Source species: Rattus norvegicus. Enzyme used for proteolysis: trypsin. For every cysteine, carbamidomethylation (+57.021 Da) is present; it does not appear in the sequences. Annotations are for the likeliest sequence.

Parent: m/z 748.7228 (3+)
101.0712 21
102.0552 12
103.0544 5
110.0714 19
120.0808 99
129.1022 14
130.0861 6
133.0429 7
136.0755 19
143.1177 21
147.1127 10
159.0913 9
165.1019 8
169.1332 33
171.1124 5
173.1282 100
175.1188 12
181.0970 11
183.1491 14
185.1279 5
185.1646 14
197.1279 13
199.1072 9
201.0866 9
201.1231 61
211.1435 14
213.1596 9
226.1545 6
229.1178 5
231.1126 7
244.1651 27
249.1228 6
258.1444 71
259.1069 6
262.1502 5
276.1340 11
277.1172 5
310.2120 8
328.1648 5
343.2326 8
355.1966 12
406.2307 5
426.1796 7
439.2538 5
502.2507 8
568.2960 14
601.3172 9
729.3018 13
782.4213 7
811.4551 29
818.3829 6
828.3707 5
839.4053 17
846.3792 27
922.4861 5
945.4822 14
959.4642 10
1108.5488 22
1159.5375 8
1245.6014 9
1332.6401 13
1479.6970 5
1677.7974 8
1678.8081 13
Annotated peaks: y1 +R at 175.1188; y2 +S at 262.1502; y6 at 782.4213; y7 +Y at 945.4822; y8 +Y at 1108.5488; y9 +H at 1245.6014; y10 +S at 1332.6401; y11 +F at 1479.6970; y13 +PT at 1677.7974; y13^2 at 839.4053; b2 +TV at 201.1231; b3 +G at 258.1444; a2 at 173.1282; GI-CO internal at 143.1177; PV-CO internal at 169.1332; GI internal at 171.1124; PT-H2O internal at 181.0970; IP-CO internal at 183.1491; PV internal at 197.1279; PT internal at 199.1072; IP internal at 211.1435; TF-H2O internal at 231.1126; TF internal at 249.1228; IPV internal at 310.2120; H immonium at 110.0714; F immonium at 120.0808; Y immonium at 136.0755; y13 iso1 at 1678.8081
First choice: TVGIPVPTFSHYYYMIISR [secure]
Modifications: none
Mass error: +0.7 ppm
Precursor neutral mass: 2243.147 Da
Order not shown by the fragments: T1-V2, I4-V6, P7-T8, Y14-I17